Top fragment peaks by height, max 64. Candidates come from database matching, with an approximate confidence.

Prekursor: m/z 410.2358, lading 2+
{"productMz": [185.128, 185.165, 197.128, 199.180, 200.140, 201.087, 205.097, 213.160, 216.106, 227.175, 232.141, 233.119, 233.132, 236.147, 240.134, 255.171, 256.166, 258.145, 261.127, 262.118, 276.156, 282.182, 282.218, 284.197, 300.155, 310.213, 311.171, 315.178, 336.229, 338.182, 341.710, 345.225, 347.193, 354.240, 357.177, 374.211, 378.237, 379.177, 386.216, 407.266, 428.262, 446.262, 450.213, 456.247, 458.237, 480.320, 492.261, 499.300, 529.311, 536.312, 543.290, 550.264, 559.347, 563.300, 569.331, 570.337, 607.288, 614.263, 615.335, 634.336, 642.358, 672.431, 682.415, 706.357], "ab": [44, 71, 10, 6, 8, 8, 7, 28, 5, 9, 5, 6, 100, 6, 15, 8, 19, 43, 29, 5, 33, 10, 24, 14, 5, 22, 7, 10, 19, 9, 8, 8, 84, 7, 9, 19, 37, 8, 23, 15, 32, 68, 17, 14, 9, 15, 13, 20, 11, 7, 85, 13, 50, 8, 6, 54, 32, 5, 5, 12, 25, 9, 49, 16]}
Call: M(ox)LIVAEK [99%]
Molecular formula: C36H66N8O11S | Calculated mass: 818.4572 Da | Precursor mass error: -0.2 ppm | Intensity explained: 39% | Bond coverage: 5 of 6 | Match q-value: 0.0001 | From protein: Phosphoribosylformylglycinamidine synthase subunit PurL (purL, Q8KD17) | Location: 322-328 | Protein's organism: Chlorobaculum tepidum
Peak annotations:
a2 233.132
y3 347.193
y4 446.262
y5 559.347
y2-H2O 258.145
precursor-CH4SO^2 378.237
y2 276.156
b2 261.127
b3-CH4SO 310.213
b3 374.211
b5-CH4SO 480.320
internal IVA 284.197
b2-CH4SO 197.128
y6 672.431
internal VAE 300.155

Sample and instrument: The analysed material came from Chlorobaculum tepidum TLS. Conditions of this sample: material: whole cell lysate; time: 40 hours post incubation. Proteins were proteolysed with trypsin. Dissociation method: HCD.